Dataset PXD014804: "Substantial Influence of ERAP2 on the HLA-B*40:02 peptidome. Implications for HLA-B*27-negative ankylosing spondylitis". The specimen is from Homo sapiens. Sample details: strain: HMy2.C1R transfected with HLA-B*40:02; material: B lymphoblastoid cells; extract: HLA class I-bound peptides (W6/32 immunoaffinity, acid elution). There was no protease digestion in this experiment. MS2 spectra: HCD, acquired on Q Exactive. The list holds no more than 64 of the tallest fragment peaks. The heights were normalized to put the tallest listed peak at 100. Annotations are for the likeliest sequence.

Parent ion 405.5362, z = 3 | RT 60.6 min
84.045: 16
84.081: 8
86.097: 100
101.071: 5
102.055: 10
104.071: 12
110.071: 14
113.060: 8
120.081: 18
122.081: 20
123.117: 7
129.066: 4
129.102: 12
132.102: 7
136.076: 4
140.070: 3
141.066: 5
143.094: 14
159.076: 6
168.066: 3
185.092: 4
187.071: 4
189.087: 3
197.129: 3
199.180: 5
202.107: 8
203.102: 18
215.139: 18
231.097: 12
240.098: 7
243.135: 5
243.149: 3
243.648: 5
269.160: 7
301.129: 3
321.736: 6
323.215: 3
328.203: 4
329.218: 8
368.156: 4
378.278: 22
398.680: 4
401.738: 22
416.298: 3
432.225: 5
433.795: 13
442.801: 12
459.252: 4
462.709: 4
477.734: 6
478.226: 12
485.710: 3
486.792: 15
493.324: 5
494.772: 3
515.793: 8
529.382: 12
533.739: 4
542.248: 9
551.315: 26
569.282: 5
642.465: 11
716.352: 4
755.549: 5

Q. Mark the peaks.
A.
84.045	immonium E-H2O
86.097	immonium L/I
101.071	immonium Q
102.055	immonium E
110.071	immonium H
120.081	immonium F
132.102	y1
136.076	immonium Y
215.139	a2
243.135	b2
269.160	y2
432.225	y3
478.226	y7-NH3^2
533.739	b8-NH3^2
542.248	b8^2
569.282	y4
716.352	y5

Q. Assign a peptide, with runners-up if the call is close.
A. LEQQFHYHL
Posterior probability: 0.99

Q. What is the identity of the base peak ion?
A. Assignment for m/z 86.097: immonium L/I, i.e. the immonium ion of leucine or isoleucine.

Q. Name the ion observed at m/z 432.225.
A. The m/z 432.225 peak is y3, meaning the last 3 residues (YHL), charge 1+.

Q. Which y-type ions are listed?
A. y1, y2, y3, y4 and y5.